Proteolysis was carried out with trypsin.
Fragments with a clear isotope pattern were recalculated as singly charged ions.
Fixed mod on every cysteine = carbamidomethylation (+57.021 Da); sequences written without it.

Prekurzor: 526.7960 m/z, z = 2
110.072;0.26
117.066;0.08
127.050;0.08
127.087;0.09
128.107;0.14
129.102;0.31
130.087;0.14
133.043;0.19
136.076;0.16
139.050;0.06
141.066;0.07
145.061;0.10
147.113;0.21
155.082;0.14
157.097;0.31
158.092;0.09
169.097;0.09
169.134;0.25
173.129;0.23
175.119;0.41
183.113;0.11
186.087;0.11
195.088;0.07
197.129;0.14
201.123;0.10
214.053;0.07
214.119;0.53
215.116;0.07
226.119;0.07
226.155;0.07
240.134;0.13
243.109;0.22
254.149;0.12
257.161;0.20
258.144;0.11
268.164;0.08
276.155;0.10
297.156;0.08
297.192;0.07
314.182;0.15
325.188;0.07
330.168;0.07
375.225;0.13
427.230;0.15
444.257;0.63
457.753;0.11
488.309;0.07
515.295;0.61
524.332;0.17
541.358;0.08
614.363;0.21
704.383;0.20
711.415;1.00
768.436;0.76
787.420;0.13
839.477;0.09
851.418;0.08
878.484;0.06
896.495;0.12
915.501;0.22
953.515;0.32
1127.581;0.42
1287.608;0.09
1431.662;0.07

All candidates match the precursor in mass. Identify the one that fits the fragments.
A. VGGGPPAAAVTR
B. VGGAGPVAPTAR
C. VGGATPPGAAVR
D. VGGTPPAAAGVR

Option: B; peptide: VGGAGPVAPTAR. Matched b and y ions: 7 for A, 11 for B, 8 for C and 7 for D.

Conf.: 99%
Peak assignments: {"711.42": "y7", "768.44": "y8", "444.26": "y4", "515.30": "y5", "214.12": "b3", "175.12": "y1", "953.52": "y11", "129.10": "a2", "157.10": "b2", "169.13": "internal PV-CO", "243.11": "internal GGAG", "614.36": "y6", "427.23": "y4-NH3", "155.08": "internal GP", "197.13": "internal PV", "896.50": "y10", "254.15": "internal GPV", "186.09": "internal GGA", "127.09": "internal GP-CO", "169.10": "internal AP", "158.09": "y1-NH3", "839.48": "y9", "268.16": "internal PVA", "325.19": "internal AGPV", "226.12": "internal AGP"}